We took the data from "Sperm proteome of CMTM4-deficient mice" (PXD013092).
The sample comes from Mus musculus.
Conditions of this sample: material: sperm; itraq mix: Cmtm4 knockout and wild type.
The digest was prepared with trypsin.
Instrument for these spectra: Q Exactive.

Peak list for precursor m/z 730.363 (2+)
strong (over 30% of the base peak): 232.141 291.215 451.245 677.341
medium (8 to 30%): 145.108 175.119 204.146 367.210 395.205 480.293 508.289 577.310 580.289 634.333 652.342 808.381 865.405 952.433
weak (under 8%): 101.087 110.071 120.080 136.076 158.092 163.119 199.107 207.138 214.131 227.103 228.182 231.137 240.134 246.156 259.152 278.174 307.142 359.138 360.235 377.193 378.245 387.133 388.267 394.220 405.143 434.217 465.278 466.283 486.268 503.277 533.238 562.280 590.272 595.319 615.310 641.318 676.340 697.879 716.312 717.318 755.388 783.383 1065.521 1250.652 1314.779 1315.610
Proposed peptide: (+144.10)-SYLSGMPEC(+57.02)K(+144.10)
Estimated confidence: very strong, 99%
Lower-ranked matches: -
PTMs: an iTRAQ 4-plex tag on the N-terminus, carbamidomethylation on C9 and an iTRAQ 4-plex tag on K10
Elemental formula: C57[13C]6H102N14[15N]2O19S2
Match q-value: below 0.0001
Organism: Mus musculus
Measured neutral mass: 1458.711 Da
Assigned peaks:
291.215,y(1)
451.245,y(2)
580.289,y(3)
677.341,y(4)
808.381,y(5)
865.405,y(6)
952.433,y(7)
1065.521,y(8)
232.141,b(1)
395.205,b(2)
508.289,b(3)
595.319,b(4)
652.342,b(5)
783.383,b(6)
434.217,y(2)-NH3
562.280,y(3)-H2O
377.193,b(2)-H2O
577.310,b(4)-H2O
634.333,b(5)-H2O
204.146,a(1)
367.210,a(2)
480.293,a(3)
755.388,a(6)
199.107,int PE-CO
227.103,int PE
387.133,int PEC(+57.02)
136.076,Imm-Y
145.108,whole tag